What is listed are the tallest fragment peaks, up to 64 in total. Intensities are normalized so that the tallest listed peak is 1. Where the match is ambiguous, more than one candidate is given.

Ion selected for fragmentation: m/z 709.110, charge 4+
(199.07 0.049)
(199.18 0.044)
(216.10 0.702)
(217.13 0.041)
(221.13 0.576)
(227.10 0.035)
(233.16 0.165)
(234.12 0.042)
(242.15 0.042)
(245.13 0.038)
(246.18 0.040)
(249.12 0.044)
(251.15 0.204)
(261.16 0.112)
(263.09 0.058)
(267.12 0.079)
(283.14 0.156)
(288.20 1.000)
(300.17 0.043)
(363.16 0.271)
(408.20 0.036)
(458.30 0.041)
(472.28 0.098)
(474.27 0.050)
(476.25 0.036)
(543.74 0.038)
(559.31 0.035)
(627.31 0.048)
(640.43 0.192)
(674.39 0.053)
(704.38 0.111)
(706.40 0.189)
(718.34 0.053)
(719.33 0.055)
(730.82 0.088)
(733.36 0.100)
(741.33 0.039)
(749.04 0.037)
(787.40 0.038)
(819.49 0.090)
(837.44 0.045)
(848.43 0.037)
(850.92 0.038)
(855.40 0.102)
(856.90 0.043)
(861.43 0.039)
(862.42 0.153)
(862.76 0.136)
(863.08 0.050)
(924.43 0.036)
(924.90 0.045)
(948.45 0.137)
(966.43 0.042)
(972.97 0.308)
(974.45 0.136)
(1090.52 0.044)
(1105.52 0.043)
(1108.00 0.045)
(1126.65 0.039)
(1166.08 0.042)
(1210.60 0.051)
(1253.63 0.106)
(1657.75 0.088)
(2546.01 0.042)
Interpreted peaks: 288.20: y2 +IR | 474.27: y4 +AD | 718.34: y6 +ED | 855.40: y7 +H | 1253.63: y11 | 627.31: y11^2 | 850.92: y14^2 +YFH | 924.43: y15^2 +F | 972.97: y16^2 +P | 216.10: b2 +SQ | 363.16: b3 +F | 476.25: b4 +L | 199.07: b2-NH3 | 300.17: internal NGK | 408.20: internal HGVN
Best candidate: SQFLINGKPFYFHGVNKHEDADIR as its M+1 isotope, probability 50%; or SQFLIN(+0.98)GKPFYFHGVNKHEDADIR, probability 40%

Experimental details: The sample was prepared from Homo sapiens. Recorded for this sample: material: cultured cells; fraction: HILIC fraction 13. Protease for the digest: trypsin. These are HCD spectra.